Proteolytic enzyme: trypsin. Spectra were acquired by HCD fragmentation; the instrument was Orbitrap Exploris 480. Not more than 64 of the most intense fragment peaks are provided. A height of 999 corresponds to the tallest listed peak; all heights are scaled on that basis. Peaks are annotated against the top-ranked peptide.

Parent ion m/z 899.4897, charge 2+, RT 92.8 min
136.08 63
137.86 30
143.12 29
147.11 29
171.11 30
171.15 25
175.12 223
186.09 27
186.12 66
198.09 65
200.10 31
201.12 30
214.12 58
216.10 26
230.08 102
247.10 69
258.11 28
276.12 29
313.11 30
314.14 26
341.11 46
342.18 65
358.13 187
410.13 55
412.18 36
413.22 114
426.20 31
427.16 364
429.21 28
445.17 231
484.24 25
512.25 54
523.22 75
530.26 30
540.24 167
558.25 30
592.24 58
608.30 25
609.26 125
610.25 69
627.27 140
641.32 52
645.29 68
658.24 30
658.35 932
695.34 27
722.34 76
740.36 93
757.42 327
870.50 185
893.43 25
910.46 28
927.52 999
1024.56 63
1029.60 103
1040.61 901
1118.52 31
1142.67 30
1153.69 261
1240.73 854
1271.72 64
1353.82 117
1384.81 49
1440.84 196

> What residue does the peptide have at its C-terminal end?
R, arginine.

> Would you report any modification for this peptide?
Negative.

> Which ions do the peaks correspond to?
mz,ion
175.12,y1 +R
658.35,y6
757.42,y7 +V
870.50,y8 +L
927.52,y9 +G
1040.61,y10 +I
1153.69,y11 +I
1240.73,y12 +S
1353.82,y13 +I
1440.84,y14 +S
230.08,b2 +ND
358.13,b3 +Q
445.17,b4 +S
558.25,b5 +I
645.29,b6 +S
641.32,y6-NH3
341.11,b3-NH3
427.16,b4-H2O
540.24,b5-H2O
627.27,b6-H2O
740.36,b7-H2O
910.46,b9-H2O
530.26,a5
143.12,int. IG-CO
171.11,int. IG
198.09,int. QS-H2O
201.12,int. SI
216.10,int. QS
484.24,int. PASLD

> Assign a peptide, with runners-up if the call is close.
NDQSISIIGLVPASLDR
ID confidence: secure

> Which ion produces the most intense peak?
For m/z 927.52, the assignment is y9: the last 9 residues (GLVPASLDR), charge 1+.

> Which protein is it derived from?
OmpA/MotB domain protein (Pden_0626, A1AZP4), residues 130 to 146.

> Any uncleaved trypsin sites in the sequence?
No.

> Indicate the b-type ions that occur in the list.
b2, b3, b4, b5 and b6.